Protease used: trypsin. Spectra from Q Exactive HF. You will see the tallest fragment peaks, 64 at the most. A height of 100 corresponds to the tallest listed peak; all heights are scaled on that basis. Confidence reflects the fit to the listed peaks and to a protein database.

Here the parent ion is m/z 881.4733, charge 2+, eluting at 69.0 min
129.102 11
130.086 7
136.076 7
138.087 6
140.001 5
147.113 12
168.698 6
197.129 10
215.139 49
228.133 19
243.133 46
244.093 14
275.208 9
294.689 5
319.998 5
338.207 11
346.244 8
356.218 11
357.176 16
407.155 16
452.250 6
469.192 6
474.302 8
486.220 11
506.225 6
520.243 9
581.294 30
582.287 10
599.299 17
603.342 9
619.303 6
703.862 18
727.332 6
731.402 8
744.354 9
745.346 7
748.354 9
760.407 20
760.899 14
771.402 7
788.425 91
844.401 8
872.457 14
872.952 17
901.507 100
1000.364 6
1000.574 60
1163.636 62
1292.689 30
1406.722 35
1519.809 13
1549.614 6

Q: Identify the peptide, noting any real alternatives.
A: EILNEYVIGQEQAKK - 99%

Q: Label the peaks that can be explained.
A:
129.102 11 y1-H2O
130.086 7 y1-NH3
136.076 7 imm. Y
138.087 6 n/a
140.001 5 n/a
147.113 12 y1
168.698 6 n/a
197.129 10 n/a
215.139 49 a2
228.133 19 internal LN
243.133 46 b2
244.093 14 internal NE
275.208 9 y2
294.689 5 n/a
319.998 5 n/a
338.207 11 b3-H2O
346.244 8 y3
356.218 11 b3
357.176 16 internal LNE
407.155 16 internal NEY
452.250 6 b4-H2O
469.192 6 n/a
474.302 8 y4
486.220 11 n/a
506.225 6 internal NEYV
520.243 9 n/a
581.294 30 b5-H2O
582.287 10 n/a
599.299 17 b5
603.342 9 y5
619.303 6 n/a
703.862 18 y12²⁺
727.332 6 n/a
731.402 8 y6
744.354 9 b6-H2O
745.346 7 b6-NH3
748.354 9 n/a
760.407 20 y13²⁺
760.899 14 n/a
771.402 7 y7-NH3
788.425 91 y7
844.401 8 b7-NH3
872.457 14 precursor-H2O²⁺
872.952 17 precursor-NH3²⁺
901.507 100 y8
1000.364 6 n/a
1000.574 60 y9
1163.636 62 y10
1292.689 30 y11
1406.722 35 y12
1519.809 13 y13
1549.614 6 n/a

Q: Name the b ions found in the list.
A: b2, b3 and b5.

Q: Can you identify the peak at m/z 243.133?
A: m/z 243.133 is identified as b2, representing the first 2 residues (EI), charge 1+.

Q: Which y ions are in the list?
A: y1, y2, y3, y4, y5, y6, y7, y8, y9, y10, y11, y12 and y13.